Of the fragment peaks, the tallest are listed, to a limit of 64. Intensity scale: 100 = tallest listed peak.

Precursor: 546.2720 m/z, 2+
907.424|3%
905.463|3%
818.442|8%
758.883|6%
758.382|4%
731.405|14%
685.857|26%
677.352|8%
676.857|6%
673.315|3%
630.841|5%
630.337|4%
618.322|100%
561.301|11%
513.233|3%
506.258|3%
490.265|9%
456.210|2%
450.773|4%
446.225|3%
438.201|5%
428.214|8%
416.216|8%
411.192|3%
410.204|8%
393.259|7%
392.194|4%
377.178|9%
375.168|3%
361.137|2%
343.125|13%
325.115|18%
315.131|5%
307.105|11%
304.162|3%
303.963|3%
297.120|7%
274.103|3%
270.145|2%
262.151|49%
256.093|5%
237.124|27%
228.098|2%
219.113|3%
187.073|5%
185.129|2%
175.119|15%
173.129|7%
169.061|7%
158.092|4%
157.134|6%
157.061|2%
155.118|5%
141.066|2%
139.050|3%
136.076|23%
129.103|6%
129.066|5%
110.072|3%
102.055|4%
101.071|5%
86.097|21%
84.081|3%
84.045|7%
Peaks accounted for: 84.045 -> immonium E-H2O, 86.097 -> immonium L/I, 101.071 -> int(GA-CO), 102.055 -> a1, 129.066 -> int(GA), 157.134 -> int(AI-CO), 158.092 -> y1-NH3, 169.061 -> b2-H2O, 175.119 -> y1, 185.129 -> int(AI), 187.073 -> b2, 256.093 -> b3-H2O, 262.151 -> y2, 274.103 -> b3, 343.125 -> b4-H2O, 361.137 -> b4, 377.178 -> y3, 456.210 -> b5-H2O, 490.265 -> y4, 513.233 -> b6-H2O, 561.301 -> y5, 618.322 -> y6, 731.405 -> y7, 818.442 -> y8, 905.463 -> y9
Suggested sequence: EGSSIGAIDSR, 99%
Modified residues: none
Monoisotopic mass: 1090.5255 Da
Precursor error: +3.6 ppm
Share of listed intensity explained: 55%
Source protein: Citrate synthase, mitochondrial (Cs, Q9CZU6)
Location: 223-233
Protein's organism: Mus musculus
Order taken from the database: E1-G2

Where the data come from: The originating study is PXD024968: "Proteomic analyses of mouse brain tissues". Sample species: Mus musculus. Cleaved with trypsin. Instrument = Q Exactive HF; fragmentation = HCD.